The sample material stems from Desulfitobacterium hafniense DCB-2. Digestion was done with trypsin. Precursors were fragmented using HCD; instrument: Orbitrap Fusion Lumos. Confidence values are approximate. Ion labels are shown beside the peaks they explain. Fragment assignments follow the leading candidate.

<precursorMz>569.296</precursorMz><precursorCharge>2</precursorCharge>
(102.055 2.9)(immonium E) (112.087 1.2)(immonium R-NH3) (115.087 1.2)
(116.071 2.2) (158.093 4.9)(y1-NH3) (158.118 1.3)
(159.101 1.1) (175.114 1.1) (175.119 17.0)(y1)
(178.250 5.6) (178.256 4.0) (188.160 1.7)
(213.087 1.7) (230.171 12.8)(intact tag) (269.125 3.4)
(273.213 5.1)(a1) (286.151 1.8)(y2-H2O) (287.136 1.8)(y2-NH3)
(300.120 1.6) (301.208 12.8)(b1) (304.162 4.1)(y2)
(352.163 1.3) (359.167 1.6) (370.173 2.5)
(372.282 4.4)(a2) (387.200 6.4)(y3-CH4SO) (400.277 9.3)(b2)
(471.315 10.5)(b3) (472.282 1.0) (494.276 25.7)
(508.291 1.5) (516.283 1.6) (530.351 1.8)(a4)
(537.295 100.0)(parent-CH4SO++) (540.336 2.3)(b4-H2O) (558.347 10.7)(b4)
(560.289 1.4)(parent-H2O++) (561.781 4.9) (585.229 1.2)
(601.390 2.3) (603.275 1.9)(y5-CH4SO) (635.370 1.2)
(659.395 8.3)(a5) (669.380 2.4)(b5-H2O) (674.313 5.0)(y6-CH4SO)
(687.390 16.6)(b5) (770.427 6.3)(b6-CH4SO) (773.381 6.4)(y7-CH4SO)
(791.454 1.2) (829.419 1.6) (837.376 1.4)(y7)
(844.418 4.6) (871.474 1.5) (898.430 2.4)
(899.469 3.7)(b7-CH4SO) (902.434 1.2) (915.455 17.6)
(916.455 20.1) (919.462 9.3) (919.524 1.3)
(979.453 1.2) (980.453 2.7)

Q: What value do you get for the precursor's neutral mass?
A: Computed: 1136.577 Da. Method: (m/z − 1.00728) × 2.

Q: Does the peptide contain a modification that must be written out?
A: Yes, record a TMT 6/10/11-plex tag on the N-terminus and oxidation on M6.

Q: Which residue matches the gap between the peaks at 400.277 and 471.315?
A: Gap 71.038: alanine (A), residue mass 71.037.

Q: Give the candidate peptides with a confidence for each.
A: (tmt)-AVASEM(ox)ER
Chance of being right: 99%